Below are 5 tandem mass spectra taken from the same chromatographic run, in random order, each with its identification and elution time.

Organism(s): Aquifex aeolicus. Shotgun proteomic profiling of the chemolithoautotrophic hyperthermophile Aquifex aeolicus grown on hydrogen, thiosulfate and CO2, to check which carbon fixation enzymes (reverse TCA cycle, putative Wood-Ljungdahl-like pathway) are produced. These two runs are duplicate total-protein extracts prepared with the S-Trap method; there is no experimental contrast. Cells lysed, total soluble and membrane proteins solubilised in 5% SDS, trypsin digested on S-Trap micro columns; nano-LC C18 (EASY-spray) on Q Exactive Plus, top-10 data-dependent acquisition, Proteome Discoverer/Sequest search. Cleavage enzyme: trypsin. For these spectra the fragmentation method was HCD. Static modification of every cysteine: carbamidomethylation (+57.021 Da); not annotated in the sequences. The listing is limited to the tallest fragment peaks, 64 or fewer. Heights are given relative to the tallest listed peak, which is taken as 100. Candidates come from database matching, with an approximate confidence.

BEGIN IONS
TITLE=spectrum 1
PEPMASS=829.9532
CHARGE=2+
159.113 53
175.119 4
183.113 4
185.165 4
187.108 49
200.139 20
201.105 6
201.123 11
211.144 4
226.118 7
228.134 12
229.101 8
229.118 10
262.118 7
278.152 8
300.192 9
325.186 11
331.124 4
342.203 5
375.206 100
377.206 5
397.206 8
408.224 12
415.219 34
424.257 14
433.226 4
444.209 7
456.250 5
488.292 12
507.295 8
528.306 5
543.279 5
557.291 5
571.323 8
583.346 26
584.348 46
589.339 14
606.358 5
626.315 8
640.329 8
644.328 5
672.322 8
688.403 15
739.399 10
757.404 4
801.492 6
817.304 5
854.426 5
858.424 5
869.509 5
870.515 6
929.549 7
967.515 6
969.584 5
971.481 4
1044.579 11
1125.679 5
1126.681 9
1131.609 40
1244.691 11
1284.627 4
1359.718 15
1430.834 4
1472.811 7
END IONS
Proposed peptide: SVLDISDQIVTIPMK
Reliability: confident
Fragment assignments: 159.11 = a2, 183.11 = internal-IS-18, 187.11 = b2, 201.11 = internal-PM-28, 201.12 = internal-IS, 211.14 = internal-IP, 229.10 = internal-PM, 229.12 = internal-LD, 278.15 = y2, 300.19 = b3, 331.12 = internal-SDQ, 342.20 = internal-LDI, 375.21 = y3, 397.21 = b4-18, 415.22 = b4, 444.21 = internal-ISDQ, 488.29 = y4, 528.31 = b5, 571.32 = y5-18, 589.34 = y5, 688.40 = y6, 801.49 = y7, 858.42 = b8, 929.55 = y8, 1044.58 = y9, 1131.61 = y10, 1244.69 = y11, 1359.72 = y12, 1472.81 = y13
tR = 134.7 min

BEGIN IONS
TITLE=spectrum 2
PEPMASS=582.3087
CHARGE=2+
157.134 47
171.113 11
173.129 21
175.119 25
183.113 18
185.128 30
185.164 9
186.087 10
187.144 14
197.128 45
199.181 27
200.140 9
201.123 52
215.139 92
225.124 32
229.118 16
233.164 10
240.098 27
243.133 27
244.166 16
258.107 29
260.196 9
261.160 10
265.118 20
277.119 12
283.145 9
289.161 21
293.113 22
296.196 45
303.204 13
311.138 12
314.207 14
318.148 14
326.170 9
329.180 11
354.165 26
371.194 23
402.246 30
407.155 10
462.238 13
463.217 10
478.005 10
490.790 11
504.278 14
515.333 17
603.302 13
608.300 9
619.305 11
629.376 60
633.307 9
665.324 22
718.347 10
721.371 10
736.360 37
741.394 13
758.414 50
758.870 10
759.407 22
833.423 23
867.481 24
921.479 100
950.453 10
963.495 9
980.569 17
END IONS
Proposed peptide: EIYENLLNR
Reliability: confident
Fragment assignments: 175.12 = y1, 215.14 = a2, 225.12 = b2-18, 243.13 = b2, 289.16 = y2, 371.19 = y6-17^2+, 402.25 = y3, 407.16 = internal-YEN, 515.33 = y4, 629.38 = y5, 741.39 = y6-17, 758.41 = y6, 921.48 = y7
tR = 93.7 min

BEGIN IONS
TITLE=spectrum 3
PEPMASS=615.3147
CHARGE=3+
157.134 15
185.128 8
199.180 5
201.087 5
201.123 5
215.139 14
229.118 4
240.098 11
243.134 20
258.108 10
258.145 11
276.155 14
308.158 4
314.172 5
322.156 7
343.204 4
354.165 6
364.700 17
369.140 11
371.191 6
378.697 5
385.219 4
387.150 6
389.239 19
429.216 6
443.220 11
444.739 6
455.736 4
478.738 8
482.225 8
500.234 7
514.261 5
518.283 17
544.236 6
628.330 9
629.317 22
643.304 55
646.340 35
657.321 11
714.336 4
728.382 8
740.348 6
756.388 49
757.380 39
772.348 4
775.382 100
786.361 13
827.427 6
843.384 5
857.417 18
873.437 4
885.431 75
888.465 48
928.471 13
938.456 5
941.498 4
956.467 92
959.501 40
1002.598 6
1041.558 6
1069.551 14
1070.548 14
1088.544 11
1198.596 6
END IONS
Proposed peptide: VEREELEALEQELEK
Reliability: confident
Fragment assignments: 157.13 = internal-AL-28, 185.13 = internal-AL, 201.09 = internal-EA, 201.12 = a2, 215.14 = internal-EL-28, 229.12 = b2, 240.10 = internal-EQ-18, 243.13 = internal-EL, 258.11 = internal-EQ, 258.15 = y2-18, 276.16 = y2, 314.17 = internal-LEA, 322.16 = b5^2+, 369.14 = internal-EQE-18, 371.19 = internal-LEQ, 378.70 = b6^2+, 385.22 = b3, 387.15 = internal-EQE, 389.24 = y3, 443.22 = b7^2+, 444.74 = y7^2+, 478.74 = b8^2+, 500.23 = internal-LEQE, 514.26 = b4, 518.28 = y4, 544.24 = internal-EREE, 628.33 = y5-18, 629.32 = y5-17, 643.30 = b5, 646.34 = y5, 657.32 = y11-17^2+, 756.39 = b6, 775.38 = y6, 885.43 = b7, 888.47 = y7, 928.47 = a8, 938.46 = b8-18, 941.50 = y8-18, 956.47 = b8, 959.50 = y8, 1041.56 = a9, 1069.55 = b9, 1070.55 = b9 isotope, 1088.54 = y9, 1198.60 = b10
tR = 124.3 min

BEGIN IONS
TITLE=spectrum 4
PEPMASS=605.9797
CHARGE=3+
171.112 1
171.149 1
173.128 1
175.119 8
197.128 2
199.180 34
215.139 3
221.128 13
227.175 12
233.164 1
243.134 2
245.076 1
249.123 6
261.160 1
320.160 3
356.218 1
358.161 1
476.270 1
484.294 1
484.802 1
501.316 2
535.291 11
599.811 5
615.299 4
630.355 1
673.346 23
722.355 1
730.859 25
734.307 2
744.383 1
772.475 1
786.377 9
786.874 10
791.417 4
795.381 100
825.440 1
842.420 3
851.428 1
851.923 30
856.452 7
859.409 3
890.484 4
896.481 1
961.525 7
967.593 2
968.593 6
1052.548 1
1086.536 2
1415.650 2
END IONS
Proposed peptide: IIEDFEGRPEENLVR
Reliability: confident
Fragment assignments: 175.12 = y1, 199.18 = a2, 215.14 = internal-IE-28, 227.18 = b2, 243.13 = internal-IE, 245.08 = internal-ED, 356.22 = b3, 358.16 = internal-IED, 501.32 = y4, 535.29 = y9^2+, 599.81 = y10^2+, 630.36 = y5, 673.35 = y11^2+, 730.86 = y12^2+, 786.87 = y13-17^2+, 795.38 = y13^2+, 851.92 = y14^2+, 856.45 = y7, 1052.55 = y9-17
tR = 94.4 min

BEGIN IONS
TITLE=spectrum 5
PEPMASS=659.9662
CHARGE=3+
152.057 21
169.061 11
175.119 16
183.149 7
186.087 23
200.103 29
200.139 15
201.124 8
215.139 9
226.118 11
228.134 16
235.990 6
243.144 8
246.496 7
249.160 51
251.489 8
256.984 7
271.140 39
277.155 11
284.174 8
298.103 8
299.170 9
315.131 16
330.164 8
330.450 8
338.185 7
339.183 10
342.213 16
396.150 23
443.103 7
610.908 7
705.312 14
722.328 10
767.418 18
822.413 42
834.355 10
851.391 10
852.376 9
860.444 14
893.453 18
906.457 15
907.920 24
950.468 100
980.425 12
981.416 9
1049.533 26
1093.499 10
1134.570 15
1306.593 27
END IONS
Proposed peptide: YLEEHPEVFEYEEHK
Reliability: confident
Fragment assignments: 249.16 = a2, 277.16 = b2, 284.17 = y2, 396.15 = internal-EEH, 705.31 = y5, 722.33 = y11^2+, 834.36 = y6, 907.92 = y14^2+, 981.42 = y7, 1306.59 = y10
Probably mixed in: AGAAVGAGGDTIFGR [z=2] - 175.12 = y1, 200.10 = b3, 271.14 = b4, 822.41 = y8, 950.47 = y10, 1049.53 = y11
tR = 80.8 min